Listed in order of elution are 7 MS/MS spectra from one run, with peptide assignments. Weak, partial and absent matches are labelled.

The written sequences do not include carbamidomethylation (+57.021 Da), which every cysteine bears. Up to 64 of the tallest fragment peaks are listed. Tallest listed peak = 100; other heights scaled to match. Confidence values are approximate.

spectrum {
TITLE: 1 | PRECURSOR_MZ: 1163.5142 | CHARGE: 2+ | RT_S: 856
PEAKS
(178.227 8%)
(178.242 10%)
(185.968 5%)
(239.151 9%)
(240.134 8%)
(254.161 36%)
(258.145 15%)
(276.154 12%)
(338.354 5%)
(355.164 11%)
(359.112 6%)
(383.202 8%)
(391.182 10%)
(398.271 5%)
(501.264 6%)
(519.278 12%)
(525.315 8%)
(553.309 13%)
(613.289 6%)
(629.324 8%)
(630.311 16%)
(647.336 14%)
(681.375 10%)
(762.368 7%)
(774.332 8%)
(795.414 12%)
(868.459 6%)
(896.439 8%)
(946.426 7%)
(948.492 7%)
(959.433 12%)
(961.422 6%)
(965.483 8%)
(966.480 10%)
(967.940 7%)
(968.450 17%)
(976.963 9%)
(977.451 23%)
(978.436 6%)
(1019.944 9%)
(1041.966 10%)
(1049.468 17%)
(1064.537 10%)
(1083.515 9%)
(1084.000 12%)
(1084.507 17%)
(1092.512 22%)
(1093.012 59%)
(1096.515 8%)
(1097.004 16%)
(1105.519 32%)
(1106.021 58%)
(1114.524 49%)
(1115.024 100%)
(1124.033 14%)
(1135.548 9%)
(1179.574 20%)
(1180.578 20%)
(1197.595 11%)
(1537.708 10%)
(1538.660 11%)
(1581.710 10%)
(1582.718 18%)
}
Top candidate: RPEAVQNTS[Phospho]VDASEDQKDEK
Assignment confidence: uncertain
Alternatives: RPEAVQNT[Phospho]SVDASEDQKDEK - uncertain
Peaks accounted for, assuming the first:
1115.024 precursor-H3PO4++ 13C
1114.524 precursor-H3PO4++
254.161 b(2)+
1180.578 b(11)-H3PO4+ 13C
1179.574 b(11)-H3PO4+
1582.718 b(15)-H3PO4+ 13C
1049.468 y(9)+
630.311 y(5)-NH3+
258.145 y(2)-H2O+
647.336 y(5)+
553.309 b(5)+
276.154 y(2)+
795.414 b(7)+
519.278 y(4)+
959.433 b(17)-H2O++
1581.710 b(15)-H3PO4+
391.182 y(3)+
966.480 b(9)-H3PO4+ 13C
681.375 b(6)+
1064.537 b(10)-H3PO4+
976.963 b(18)-H3PO4++
965.483 b(9)-H3PO4+
383.202 b(3)+
525.315 a(5)+
774.332 b(14)-NH3++
629.324 y(5)-H2O+
762.368 y(6)+
978.436 y(8)+
961.422 y(8)-NH3+
501.264 y(4)-H2O+

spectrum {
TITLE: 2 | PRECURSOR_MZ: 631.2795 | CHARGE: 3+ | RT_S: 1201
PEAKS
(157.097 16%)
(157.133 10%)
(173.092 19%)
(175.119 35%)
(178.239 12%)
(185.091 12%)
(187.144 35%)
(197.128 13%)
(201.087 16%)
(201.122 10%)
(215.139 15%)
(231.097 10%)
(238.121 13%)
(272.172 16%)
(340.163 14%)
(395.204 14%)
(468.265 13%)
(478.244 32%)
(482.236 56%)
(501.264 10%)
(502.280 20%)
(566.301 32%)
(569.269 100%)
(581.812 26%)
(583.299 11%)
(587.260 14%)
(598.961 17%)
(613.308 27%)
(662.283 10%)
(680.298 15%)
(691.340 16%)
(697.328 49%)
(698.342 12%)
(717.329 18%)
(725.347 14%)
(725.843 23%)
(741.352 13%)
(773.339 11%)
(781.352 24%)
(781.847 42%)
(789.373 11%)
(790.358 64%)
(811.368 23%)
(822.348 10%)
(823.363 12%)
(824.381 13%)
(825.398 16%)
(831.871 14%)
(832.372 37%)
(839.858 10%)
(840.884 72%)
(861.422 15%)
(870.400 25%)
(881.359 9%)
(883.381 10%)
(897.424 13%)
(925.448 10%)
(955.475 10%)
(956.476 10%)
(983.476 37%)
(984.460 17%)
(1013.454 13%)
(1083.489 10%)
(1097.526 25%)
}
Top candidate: LTEERDGS[Phospho]LNQSSGYR
Assignment confidence: secure
PTMs: phosphorylation on S8; Precursor error: +3.0 ppm; Bond coverage: 7 of 15; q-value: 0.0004; Stretches of unproven order: L1-T2, E3-L9, G14-Y15
Peaks accounted for:
569.269 y(5)+
840.884 y(15)-H3PO4++
790.358 y(14)-H3PO4++
482.236 y(4)+
697.328 y(6)+
983.476 b(9)-H3PO4+
175.119 y(1)+
187.144 a(2)+
870.400 b(8)-H3PO4+
1097.526 b(10)-H3PO4+
811.368 y(7)+
725.843 y(13)-H3PO4++
680.298 y(6)-NH3+
215.139 b(2)+
395.204 y(3)+
340.163 y(6)-H2O++
197.128 b(2)-H2O+
662.283 b(11)++
231.097 internal TE
881.359 y(15)-NH3++

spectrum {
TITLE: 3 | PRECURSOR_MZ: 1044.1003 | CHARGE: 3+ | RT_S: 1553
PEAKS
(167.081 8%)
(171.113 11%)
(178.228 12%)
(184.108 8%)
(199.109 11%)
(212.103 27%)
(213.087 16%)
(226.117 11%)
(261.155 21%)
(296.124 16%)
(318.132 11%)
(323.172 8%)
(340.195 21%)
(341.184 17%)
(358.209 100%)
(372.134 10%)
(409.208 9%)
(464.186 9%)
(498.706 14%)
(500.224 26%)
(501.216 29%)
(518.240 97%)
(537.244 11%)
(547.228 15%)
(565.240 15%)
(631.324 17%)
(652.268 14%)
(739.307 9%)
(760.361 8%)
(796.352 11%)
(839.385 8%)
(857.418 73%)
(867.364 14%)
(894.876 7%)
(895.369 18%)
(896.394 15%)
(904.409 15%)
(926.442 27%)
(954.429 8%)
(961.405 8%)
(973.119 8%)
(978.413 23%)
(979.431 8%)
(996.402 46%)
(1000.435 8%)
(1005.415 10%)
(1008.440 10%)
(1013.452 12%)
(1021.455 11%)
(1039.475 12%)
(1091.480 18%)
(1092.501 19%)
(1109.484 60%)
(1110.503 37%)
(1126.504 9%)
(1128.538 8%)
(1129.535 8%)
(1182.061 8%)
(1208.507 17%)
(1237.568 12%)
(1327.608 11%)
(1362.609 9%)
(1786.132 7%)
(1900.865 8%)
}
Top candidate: TPDGGHSSQEIKSETSS[Phospho]NPSS[Phospho]PEICPNK
Assignment confidence: uncertain
Alternatives: TPDGGHSSQEIKSETS[Phospho]SNPSS[Phospho]PEICPNK - outside chance; TPDGGHSSQEIKSET[Phospho]SSNPSS[Phospho]PEICPNK - outside chance; TPDGGHSSQEIKS[Phospho]ETSSNPSS[Phospho]PEICPNK - outside chance
Peaks accounted for, assuming the first:
358.209 y(3)+
518.240 y(4)+
857.418 y(7)+
1109.484 b(11)+
996.402 b(10)+
501.216 y(4)-NH3+
926.442 y(8)-H3PO4+
212.103 internal NP
261.155 y(2)+
1091.480 b(11)-H2O+
631.324 y(5)+
1208.507 y(10)+
341.184 y(3)-NH3+
213.087 internal PD
296.124 b(3)-H2O+
547.228 b(6)-H2O+
565.240 b(6)+
867.364 b(9)+
652.268 b(7)+
498.706 b(10)++
1237.568 b(12)+
318.132 internal SET
199.109 b(2)+
537.244 a(6)+
171.113 a(2)+
372.134 internal CPN
739.307 b(8)+
464.186 internal PDGGH
184.108 internal NP-CO
760.361 y(6)+

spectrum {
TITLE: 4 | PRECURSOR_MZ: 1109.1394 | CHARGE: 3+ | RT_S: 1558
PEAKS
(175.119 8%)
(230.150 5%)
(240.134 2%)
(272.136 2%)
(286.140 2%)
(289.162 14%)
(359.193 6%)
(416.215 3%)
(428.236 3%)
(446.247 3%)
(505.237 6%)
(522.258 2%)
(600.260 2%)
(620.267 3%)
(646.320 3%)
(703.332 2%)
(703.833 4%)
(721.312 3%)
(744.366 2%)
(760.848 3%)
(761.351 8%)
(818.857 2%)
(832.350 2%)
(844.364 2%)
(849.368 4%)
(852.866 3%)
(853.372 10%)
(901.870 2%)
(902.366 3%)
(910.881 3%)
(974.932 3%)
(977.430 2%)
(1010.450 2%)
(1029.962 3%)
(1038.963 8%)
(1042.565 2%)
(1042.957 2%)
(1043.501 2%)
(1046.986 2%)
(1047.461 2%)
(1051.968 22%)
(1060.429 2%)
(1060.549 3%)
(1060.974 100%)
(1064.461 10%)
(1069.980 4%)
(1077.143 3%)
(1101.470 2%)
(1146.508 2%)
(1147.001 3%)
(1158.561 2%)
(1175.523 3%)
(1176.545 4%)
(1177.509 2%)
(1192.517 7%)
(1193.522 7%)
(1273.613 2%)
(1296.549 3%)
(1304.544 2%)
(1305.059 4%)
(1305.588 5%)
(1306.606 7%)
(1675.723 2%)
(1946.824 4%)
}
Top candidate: TKEYVS[Phospho]NDATQSDDEEKLQSQQTDTDGGR
Assignment confidence: favoured
Alternatives: TKEYVSNDATQS[Phospho]DDEEKLQSQQTDTDGGR - outside chance; TKEY[Phospho]VSNDATQSDDEEKLQSQQTDTDGGR - outside chance; TKEYVSNDAT[Phospho]QSDDEEKLQSQQTDTDGGR - outside chance
Peaks accounted for, assuming the first:
289.162 y(3)+
1064.461 y(10)+
175.119 y(1)+
1193.522 y(11)+ 13C
1192.517 y(11)+
359.193 b(3)+
505.237 y(5)+
230.150 b(2)+
849.368 y(8)+
1147.001 y(21)-NH3++ 13C
721.312 y(7)+
902.366 b(7)+
620.267 y(6)+
977.430 y(9)+
522.258 b(4)+
272.136 y(3)-NH3+
1146.508 y(21)-NH3++
832.350 y(8)-NH3+

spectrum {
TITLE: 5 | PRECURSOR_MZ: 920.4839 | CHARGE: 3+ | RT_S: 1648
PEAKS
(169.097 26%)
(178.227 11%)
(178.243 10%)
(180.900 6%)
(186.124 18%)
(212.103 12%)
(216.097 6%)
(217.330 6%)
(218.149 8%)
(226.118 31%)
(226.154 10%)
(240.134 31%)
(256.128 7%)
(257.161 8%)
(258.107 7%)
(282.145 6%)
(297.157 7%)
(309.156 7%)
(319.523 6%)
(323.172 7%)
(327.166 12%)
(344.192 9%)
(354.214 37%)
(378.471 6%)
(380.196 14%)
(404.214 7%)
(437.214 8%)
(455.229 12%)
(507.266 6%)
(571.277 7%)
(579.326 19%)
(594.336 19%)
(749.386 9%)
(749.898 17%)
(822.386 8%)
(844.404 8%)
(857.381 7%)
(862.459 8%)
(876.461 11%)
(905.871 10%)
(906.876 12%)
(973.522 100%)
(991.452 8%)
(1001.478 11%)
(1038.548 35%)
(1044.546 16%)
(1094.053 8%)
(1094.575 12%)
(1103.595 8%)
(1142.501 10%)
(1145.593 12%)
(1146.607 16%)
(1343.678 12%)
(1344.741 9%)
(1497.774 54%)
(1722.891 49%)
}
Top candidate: GTAPAASQPAGKPQPGPTTAPGPQPAGPPR
Assignment confidence: probable
PTMs: none; Precursor error: +5.4 ppm; Bond coverage: 9 of 29; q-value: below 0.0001; Stretches of unproven order: G1-P4, A5-Q8, P9-K12, P13-Q14, P15-T18, G22-Q24, P25-R30
Peaks accounted for:
973.522 y(10)+
1497.774 y(16)+
1722.891 y(18)+
354.214 internal KPQ
1038.548 y(22)++
240.134 internal APA
226.118 internal QP
169.097 internal AP
579.326 internal PAGKPQ
594.336 y(6)+
186.124 internal GK
1044.546 y(11)+
380.196 b(5)-H2O+
327.166 b(4)+
212.103 b(3)-H2O+
1145.593 y(12)+
876.461 y(9)+
226.154 internal KP
749.386 y(16)++
257.161 internal AGK
1094.053 y(23)-NH3++
297.157 internal QPA
323.172 internal PQP
309.156 b(4)-H2O+
256.128 internal GPT
216.097 internal SQ

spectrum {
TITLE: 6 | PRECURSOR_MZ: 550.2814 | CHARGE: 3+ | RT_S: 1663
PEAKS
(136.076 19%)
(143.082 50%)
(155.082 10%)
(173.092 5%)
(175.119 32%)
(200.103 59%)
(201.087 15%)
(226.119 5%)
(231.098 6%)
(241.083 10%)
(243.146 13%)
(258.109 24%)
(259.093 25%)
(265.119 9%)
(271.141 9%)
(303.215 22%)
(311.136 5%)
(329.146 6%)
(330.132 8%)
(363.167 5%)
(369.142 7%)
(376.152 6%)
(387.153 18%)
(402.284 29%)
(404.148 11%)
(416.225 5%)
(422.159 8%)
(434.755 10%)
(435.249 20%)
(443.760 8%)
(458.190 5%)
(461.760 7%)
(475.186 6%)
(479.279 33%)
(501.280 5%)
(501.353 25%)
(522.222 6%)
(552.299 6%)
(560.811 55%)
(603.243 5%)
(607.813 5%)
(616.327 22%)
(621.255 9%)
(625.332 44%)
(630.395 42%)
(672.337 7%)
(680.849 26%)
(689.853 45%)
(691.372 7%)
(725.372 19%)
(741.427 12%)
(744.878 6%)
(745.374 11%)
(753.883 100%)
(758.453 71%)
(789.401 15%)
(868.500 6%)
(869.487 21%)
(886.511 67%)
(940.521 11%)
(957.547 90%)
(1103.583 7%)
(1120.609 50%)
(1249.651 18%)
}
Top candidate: AAGAEEYAQQEVVKR
Assignment confidence: secure
PTMs: none; Precursor error: +0.4 ppm; Bond coverage: 14 of 14; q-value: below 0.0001; Stretches of unproven order: none
Peaks accounted for:
753.883 y(13)++
957.547 y(8)+
758.453 y(6)+
886.511 y(7)+
200.103 b(3)+
560.811 y(9)++
1120.609 y(9)+
143.082 b(2)+
689.853 y(11)++
625.332 y(10)++
630.395 y(5)+
479.279 y(8)++
175.119 y(1)+
402.284 y(3)+
680.849 y(11)-H2O++
259.093 internal EE
501.353 y(4)+
258.109 internal QE
616.327 y(10)-H2O++
303.215 y(2)+
869.487 y(7)-NH3+
435.249 y(7)-NH3++
136.076 Y immonium
725.372 y(12)++
1249.651 y(10)+
387.153 internal GAEE
789.401 y(14)++
201.087 internal AE
243.146 a(4)+
741.427 y(6)-NH3+
940.521 y(8)-NH3+
404.148 internal EEY-H2O
745.374 y(13)-NH3++
241.083 internal EE-H2O
434.755 y(7)-H2O++
271.141 b(4)+
330.132 internal AEE
443.760 y(7)++
422.159 internal EEY
1103.583 y(9)-NH3+
329.146 internal AGAE
552.299 y(9)-NH3++
744.878 y(13)-H2O++
868.500 y(7)-H2O+
231.098 internal EE-CO
173.092 internal AE-CO
363.167 internal YAQ

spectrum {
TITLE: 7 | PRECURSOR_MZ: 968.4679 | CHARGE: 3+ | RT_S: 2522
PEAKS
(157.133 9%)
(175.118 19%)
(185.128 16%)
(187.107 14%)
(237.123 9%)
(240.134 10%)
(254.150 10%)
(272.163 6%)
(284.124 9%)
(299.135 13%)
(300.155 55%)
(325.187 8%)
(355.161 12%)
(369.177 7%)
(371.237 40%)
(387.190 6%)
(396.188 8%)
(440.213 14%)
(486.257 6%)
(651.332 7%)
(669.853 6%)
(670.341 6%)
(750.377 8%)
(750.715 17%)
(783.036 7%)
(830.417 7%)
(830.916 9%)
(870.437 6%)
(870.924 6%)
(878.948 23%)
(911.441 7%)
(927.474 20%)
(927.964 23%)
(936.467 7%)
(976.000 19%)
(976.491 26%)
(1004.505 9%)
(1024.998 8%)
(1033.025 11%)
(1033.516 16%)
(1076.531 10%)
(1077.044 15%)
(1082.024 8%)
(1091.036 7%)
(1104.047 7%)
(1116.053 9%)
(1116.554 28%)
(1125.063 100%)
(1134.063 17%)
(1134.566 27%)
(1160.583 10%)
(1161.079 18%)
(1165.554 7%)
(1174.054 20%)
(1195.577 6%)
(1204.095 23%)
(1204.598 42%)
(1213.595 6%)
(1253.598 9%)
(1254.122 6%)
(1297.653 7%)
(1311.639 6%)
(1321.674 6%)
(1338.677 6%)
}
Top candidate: LADVSAPSGGPPPPHSPYSGPPSRGS[Phospho]PVR
Assignment confidence: favoured
Alternatives: LADVSAPSGGPPPPHSPYSGPPS[Phospho]RGSPVR - outside chance; LADVSAPSGGPPPPHSPYS[Phospho]GPPSRGSPVR - outside chance; LADVSAPSGGPPPPHS[Phospho]PYSGPPSRGSPVR - outside chance
Peaks accounted for, assuming the first:
1125.063 y(23)-H3PO4++
300.155 b(3)+
1204.598 y(25)-H3PO4++ 13C
371.237 y(3)+
1204.095 y(25)-H3PO4++
878.948 y(17)-H3PO4++
1174.054 y(23)++
927.474 y(18)-H3PO4++
976.000 y(19)-H3PO4++
175.118 y(1)+
1161.079 y(24)-H3PO4++ 13C
1033.516 b(22)++
185.128 b(2)+
187.107 internal VS
299.135 internal PSGG
1033.025 y(21)-H3PO4++
1076.531 y(22)-H3PO4++
1160.583 y(24)-H3PO4++
157.133 a(2)+
830.916 y(16)-H3PO4++ 13C
1004.505 y(20)-H3PO4++
1082.024 y(21)++
1024.998 y(19)++
396.188 internal PSGGP
830.417 y(16)-H3PO4++
1165.554 y(23)-NH3++
936.467 b(20)++
1338.677 y(13)-H3PO4+
669.853 y(13)-H3PO4++
486.257 b(5)+
272.163 a(3)+

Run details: The sample derives from Mus musculus. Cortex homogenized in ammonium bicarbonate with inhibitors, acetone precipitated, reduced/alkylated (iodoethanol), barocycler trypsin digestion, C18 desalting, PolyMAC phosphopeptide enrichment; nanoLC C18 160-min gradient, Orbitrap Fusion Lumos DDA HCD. Sample conditions: strain: C57; material: sensorimotor cortex homogenate; treatment: monomeric alpha-synuclein (control); time: 3 months post-injection; extract: phosphopeptide enrichment (PolyMAC). The protease used was trypsin. Spectra were acquired by HCD fragmentation; the instrument was Orbitrap Fusion Lumos.